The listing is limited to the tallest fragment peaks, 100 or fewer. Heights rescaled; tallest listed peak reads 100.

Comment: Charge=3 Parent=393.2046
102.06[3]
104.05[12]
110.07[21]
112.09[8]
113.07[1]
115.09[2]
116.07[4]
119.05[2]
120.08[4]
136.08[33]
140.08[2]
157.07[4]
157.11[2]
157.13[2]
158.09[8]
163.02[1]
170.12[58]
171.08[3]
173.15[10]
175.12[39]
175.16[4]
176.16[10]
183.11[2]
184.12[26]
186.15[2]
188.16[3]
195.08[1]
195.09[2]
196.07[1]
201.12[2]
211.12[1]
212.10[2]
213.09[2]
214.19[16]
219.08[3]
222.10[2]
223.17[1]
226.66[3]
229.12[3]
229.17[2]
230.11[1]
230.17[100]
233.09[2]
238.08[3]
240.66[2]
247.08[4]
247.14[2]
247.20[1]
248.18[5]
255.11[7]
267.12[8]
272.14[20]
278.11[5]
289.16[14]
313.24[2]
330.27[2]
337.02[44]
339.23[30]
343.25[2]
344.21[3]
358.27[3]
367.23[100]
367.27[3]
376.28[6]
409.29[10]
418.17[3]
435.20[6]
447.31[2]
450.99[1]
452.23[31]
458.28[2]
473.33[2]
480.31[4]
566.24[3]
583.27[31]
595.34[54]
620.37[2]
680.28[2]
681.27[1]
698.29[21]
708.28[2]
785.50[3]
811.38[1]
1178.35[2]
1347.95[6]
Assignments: 175.12 (y1); 289.16 (y2); 452.23 (y3); 583.27 (y4); 698.29 (y5); 811.38 (y6); 367.23 (b1); 184.12 (b1(2+)); 480.31 (b2); 240.66 (b2(2+)); 595.34 (b3); 157.11 (y1-H2O); 158.09 (y1-NH3); 272.14 (y2-NH3); 435.20 (y3-NH3); 566.24 (y4-NH3); 680.28 (y5-H2O); 681.27 (y5-NH3); 339.23 (a1); 201.12 (internal-LD-CO); 219.08 (internal-DM-CO); 229.12 (internal-LD); 247.08 (internal-DM); 278.11 (internal-YN); 104.05 (imm(M)); 110.07 (imm(H)); 112.09 (imm(R-NH3)); 136.08 (imm(Y)); 230.17 (intact tag)
Best candidate: [TMT6plex]-HLDMYNR (very strong)
PTMs: a TMT 6/10/11-plex tag on the N-terminus
Precursor error: +0.6 ppm
Share of listed intensity explained: 68%
Bond coverage: 6 of 6
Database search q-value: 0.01
Taxon: Homo sapiens
Neutral mass: 1176.592 Da
Termini: one end was not made by the enzyme

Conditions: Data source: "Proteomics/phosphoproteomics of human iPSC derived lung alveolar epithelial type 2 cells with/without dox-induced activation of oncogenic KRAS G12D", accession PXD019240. The specimen is from Homo sapiens. The sample: strain: iPSC line with NKX2-1 GFP and SFTPC tdTomato reporters; material: iPSC-derived alveolar epithelial type 2 cells; genotype: doxycycline-inducible KRAS G12D in AAVS1; extract: whole proteome; tmt mix: doxycycline vs vehicle. Digestion was done with trypsin. Mass spectrometer: Q Exactive HF-X. These are deconvoluted peaks, so an ion of higher charge, the precursor included, can appear at its 1+ m/z.